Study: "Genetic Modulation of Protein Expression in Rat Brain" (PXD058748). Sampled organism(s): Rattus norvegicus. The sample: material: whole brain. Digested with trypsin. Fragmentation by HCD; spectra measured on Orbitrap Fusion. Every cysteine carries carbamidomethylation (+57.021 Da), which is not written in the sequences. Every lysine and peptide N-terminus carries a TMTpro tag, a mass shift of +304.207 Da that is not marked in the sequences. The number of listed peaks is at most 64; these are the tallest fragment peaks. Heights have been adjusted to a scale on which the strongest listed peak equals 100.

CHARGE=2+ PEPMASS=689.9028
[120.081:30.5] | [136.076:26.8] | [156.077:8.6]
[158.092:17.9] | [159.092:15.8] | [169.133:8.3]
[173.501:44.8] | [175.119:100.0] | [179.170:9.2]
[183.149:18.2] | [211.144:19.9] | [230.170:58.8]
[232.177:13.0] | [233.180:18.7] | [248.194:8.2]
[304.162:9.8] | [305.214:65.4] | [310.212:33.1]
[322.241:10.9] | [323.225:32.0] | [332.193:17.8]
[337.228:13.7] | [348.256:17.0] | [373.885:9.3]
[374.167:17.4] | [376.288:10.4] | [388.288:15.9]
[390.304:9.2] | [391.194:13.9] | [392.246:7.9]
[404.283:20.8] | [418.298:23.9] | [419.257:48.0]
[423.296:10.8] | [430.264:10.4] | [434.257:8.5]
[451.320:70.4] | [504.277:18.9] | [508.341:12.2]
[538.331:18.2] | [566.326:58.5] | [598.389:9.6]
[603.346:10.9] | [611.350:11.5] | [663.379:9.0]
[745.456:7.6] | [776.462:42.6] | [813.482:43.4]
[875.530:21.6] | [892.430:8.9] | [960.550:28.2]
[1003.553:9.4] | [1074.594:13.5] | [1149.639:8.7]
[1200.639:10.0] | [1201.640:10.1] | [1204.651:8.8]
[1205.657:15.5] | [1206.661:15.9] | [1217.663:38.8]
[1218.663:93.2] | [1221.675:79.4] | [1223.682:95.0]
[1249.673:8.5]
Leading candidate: NFPLVISER, probability 99%
Formula: C57[13C]7H104N14[15N]2O17; Mass error: -2.2 ppm; Intensity explained: 38%; Bonds covered: 8 of 8; Protein's organism: Rattus norvegicus; Observed mass: 1377.791 Da; Stretches of unproven order: none
Peak labels: y1 175.119 | y2 304.162 | y3 391.194 | y4 504.277 | y5 603.346 | y7 813.482 | y8 960.550 | b1 419.257 | b2 566.326 | b3 663.379 | b4 776.462 | b5 875.530 | y1-NH3 158.092 | y3-NH3 374.167 | a2 538.331 | internal-PLV 310.212 | internal-PLVI 423.296 | imm F 120.081 | cleaved tag 305.214